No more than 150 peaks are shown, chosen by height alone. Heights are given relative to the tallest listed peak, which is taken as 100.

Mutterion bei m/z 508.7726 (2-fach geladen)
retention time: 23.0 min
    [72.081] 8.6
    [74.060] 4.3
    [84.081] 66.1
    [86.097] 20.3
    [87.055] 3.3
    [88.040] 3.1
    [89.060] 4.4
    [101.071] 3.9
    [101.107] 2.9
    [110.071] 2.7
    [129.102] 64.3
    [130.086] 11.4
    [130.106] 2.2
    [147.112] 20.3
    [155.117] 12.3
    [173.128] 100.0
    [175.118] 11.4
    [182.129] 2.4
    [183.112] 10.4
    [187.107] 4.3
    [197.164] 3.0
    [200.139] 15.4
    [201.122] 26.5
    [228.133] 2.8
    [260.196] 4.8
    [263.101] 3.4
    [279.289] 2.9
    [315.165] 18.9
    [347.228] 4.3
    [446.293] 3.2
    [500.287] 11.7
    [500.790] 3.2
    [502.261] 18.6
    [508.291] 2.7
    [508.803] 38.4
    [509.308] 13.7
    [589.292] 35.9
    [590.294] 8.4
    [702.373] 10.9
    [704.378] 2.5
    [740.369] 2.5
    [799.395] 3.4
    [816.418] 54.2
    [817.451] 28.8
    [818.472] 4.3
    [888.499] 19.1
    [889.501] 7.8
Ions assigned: y1 (175.118), y4 (502.261), y5 (589.292), y6 (702.373), y7 (816.418), b2 (201.122), b3 (315.165), y7-NH3 (799.395), b2-H2O (183.112), a1 (74.060), a2 (173.128), int NL-CO (200.139), int NL (228.133), imm. V (72.081), imm. L/I (86.097), imm. N (87.055), y5 isotope (590.294)
Candidate: TVNLSPTER
Reliability: very strong, 99%
Modified residues: none | Elemental formula: C42H73N13O16 | Calculated monoisotopic mass: 1015.5298 Da | Explained intensity: 50%

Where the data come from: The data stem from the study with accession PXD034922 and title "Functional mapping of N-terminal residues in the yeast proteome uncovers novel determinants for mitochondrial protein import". organism=Saccharomyces cerevisiae. Recorded for this sample: strain: BY4741; material: cells; genotype: ARD1-protein A tagged; treatment: bait Ard1p (NatA); extract: IgG affinity purification of translating ribosomes (sel-TRAP). Proteins were proteolysed with trypsin. Fragmentation was carried out by HCD, with Q Exactive as the instrument.